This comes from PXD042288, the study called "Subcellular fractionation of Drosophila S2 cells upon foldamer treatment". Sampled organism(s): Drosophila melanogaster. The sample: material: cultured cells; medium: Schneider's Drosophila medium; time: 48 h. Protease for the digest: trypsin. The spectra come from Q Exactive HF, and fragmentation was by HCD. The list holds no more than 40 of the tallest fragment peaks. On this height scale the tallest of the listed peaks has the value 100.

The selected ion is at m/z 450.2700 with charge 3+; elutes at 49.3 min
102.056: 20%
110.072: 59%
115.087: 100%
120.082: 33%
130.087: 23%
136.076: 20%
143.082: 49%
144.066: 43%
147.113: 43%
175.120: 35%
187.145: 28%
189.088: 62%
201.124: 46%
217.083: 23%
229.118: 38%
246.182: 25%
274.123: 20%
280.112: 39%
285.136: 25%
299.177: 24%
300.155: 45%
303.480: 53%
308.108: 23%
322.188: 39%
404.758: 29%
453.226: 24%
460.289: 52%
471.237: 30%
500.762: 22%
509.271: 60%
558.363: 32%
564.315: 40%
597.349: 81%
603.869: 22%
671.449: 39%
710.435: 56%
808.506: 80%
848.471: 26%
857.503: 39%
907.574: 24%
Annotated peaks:
147.113 y1
246.182 y2
558.363 y5
671.449 y6
808.506 y7
404.758 y7²⁺
907.574 y8
603.869 y11²⁺
143.082 b2
130.087 y1-NH3
115.087 a2
300.155 internal ADL
322.188 internal HLA
110.072 immonium H
Possible sequences:
1. AADLAVHLAQIVK [confident]
Modifications: none | Chemical formula: C61H105N17O17 | Precursor mass error: +0.5 ppm | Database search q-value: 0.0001 | Source protein: Succinate--CoA ligase [ADP-forming] subunit beta, mitochondrial (ScsbetaA, Q95U38) | Species: Drosophila melanogaster | Residues the ladder does not order: D3-A5, A9-I11